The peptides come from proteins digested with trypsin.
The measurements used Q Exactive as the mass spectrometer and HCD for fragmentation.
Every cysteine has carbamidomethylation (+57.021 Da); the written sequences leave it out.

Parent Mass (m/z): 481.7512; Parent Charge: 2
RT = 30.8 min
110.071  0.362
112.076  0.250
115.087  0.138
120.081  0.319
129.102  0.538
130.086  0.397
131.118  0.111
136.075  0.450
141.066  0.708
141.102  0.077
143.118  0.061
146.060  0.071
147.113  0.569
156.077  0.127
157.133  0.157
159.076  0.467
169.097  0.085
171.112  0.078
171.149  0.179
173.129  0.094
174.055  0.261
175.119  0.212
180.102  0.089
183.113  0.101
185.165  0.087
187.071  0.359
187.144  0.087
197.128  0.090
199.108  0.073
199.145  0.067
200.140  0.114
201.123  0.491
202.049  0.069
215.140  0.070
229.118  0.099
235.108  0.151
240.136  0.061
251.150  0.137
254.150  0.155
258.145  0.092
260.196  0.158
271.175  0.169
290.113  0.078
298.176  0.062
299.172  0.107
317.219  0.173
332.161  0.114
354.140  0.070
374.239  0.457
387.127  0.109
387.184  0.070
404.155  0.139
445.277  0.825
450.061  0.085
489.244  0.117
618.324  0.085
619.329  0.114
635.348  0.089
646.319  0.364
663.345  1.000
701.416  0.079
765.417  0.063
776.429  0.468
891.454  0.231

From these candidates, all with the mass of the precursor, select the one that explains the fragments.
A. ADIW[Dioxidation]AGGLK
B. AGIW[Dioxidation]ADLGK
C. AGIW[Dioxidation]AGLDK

A, peptide ADIW[Dioxidation]AGGLK. b and y ions matched: 9 for A, 3 for B and 2 for C.

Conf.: 0.90
Fragment ions:
129.102	y(1)-H2O
130.086	y(1)-NH3
143.118	int. GL-CO
147.113	y(1)
159.076	a(2)
171.112	int. GL
187.071	b(2)
201.123	int. DI-CO
229.118	int. DI
260.196	y(2)
290.113	int. W[Dioxidation]A
299.172	int. AGGL
317.219	y(3)
332.161	int. IW[Dioxidation]
374.239	y(4)
404.155	int. W[Dioxidation]AGG
445.277	y(5)
646.319	y(6)-NH3
663.345	y(6)
776.429	y(7)
891.454	y(8)